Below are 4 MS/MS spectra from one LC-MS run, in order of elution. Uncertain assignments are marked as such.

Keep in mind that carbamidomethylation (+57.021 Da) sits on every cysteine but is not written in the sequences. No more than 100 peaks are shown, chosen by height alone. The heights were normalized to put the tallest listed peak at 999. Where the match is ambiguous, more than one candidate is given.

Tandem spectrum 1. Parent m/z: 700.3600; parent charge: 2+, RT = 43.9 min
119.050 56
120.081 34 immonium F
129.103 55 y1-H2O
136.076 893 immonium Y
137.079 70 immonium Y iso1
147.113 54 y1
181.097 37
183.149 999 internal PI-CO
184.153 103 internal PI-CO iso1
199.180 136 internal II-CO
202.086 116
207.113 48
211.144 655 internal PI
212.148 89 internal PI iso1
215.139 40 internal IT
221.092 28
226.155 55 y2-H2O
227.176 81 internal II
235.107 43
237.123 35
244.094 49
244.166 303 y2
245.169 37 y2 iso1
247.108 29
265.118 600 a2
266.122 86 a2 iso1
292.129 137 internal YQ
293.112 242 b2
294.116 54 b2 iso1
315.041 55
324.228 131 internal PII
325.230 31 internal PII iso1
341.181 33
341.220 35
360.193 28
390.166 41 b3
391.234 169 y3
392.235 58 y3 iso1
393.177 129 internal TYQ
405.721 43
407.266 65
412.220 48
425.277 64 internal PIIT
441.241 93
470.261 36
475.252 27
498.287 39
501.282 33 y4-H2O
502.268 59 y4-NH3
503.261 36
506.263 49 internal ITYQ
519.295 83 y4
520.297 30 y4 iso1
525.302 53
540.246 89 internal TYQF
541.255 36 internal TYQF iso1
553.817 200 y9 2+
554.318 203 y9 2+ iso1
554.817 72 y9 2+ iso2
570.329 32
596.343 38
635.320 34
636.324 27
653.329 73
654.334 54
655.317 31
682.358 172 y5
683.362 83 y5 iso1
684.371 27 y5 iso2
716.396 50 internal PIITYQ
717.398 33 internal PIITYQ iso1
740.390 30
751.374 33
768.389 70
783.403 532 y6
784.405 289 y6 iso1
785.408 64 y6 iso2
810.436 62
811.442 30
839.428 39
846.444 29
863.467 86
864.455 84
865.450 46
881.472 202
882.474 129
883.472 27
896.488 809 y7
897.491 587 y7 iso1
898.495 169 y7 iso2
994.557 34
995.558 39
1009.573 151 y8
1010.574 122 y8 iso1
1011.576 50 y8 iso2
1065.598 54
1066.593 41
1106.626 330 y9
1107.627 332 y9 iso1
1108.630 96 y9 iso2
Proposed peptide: YEPIITYQFPK as its M+1 isotope
How sure: highly likely, 90%
Not ruled out: none in contention
PTMs: none; Formula: C69H99N13O18; Neutral mass: 1398.705 Da (M+1 peak)

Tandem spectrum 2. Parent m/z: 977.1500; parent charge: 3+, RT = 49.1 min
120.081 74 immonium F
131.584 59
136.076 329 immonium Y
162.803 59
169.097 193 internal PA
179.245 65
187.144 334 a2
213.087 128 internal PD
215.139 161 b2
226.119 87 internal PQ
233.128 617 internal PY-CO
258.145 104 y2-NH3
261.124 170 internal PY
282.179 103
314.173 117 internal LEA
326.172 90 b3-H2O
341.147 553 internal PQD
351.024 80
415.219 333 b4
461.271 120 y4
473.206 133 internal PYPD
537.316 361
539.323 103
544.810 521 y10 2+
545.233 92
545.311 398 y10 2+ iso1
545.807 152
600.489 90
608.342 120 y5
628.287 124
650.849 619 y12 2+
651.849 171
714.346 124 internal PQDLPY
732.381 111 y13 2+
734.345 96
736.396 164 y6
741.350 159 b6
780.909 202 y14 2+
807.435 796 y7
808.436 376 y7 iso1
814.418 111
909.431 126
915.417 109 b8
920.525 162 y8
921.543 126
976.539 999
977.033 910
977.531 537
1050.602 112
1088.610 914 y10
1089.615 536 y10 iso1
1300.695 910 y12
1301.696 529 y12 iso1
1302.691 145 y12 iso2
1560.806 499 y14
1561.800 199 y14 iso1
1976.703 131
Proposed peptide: TLEAYYSSPQDLPYPDPAIAQFSVQK as its M+1 isotope
How sure: highly likely, 90%
Not ruled out: none in contention
PTMs: none; Formula: C135H198N30O43; Neutral mass: 2928.428 Da (M+1 peak)

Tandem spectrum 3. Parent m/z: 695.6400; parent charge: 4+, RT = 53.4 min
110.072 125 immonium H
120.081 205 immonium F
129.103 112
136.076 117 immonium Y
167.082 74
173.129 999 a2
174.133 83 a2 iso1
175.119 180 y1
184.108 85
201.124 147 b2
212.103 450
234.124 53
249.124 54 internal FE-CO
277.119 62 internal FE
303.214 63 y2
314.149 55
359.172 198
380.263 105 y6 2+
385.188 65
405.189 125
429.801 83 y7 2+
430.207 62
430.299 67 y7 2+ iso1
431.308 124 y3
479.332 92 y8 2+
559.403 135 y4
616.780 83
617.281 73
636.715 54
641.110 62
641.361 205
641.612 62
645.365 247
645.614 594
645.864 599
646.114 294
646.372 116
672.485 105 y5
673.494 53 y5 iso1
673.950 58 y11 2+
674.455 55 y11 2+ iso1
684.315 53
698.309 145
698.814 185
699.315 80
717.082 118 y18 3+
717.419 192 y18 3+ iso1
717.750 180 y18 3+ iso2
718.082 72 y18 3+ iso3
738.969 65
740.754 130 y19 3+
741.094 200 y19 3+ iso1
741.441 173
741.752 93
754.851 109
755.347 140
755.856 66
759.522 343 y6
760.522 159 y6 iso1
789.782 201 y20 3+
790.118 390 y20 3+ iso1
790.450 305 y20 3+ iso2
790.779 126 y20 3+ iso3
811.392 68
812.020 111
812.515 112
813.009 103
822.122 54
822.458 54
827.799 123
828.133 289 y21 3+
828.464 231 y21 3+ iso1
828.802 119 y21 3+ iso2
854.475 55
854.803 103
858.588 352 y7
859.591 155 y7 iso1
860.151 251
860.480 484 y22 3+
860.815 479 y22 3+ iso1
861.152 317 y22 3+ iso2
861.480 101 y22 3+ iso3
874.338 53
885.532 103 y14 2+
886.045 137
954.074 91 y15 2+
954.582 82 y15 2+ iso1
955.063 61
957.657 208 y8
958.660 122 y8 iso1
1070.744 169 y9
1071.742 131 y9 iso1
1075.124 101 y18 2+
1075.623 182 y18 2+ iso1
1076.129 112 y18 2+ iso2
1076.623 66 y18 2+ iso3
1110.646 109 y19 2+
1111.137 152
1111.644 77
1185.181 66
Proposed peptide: SLPN(deam)FAGGQHFFEYLLVVSLKKKR
How sure: about even, 50%
Not ruled out: SLPNFAGGQHFFEYLLVVSLKKKR as its M+1 isotope, about even, 45%
A deamidated peptide is hard to tell from a heavier isotope of the unmodified one.
Neutral mass: 2778.531 Da

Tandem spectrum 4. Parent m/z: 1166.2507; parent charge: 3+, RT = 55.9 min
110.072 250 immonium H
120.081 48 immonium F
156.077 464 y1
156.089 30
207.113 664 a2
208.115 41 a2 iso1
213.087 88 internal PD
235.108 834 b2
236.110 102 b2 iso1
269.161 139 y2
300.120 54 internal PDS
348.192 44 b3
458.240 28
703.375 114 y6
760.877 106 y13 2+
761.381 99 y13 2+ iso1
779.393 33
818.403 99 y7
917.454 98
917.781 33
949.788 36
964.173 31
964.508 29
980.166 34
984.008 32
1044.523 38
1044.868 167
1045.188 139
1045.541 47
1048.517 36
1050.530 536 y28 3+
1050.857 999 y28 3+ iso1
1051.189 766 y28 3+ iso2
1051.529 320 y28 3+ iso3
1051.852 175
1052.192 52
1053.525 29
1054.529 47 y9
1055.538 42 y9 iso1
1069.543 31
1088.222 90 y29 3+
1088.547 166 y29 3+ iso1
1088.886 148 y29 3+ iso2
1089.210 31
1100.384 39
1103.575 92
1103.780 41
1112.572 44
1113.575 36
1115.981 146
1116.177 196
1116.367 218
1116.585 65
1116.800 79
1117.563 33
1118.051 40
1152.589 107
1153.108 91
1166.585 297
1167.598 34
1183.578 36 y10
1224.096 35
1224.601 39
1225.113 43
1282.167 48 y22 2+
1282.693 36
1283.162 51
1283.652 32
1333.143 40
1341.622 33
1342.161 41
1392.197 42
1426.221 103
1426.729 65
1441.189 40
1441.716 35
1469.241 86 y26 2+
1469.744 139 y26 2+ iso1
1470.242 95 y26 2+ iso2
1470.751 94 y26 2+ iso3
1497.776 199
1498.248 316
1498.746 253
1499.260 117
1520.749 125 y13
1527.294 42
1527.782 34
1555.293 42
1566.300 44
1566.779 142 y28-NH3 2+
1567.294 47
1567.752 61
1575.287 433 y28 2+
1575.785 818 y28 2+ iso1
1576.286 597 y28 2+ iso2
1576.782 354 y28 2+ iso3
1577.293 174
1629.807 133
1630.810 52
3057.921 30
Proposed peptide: SFIPDSGTEFISLTRPLDSHLEHVDFSSLLH
How sure: highly likely, 90%
Not ruled out: none in contention
PTMs: none; Formula: C158H238N40O50; Neutral mass: 3495.730 Da

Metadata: This one is from Homo sapiens. The fragments were produced by HCD.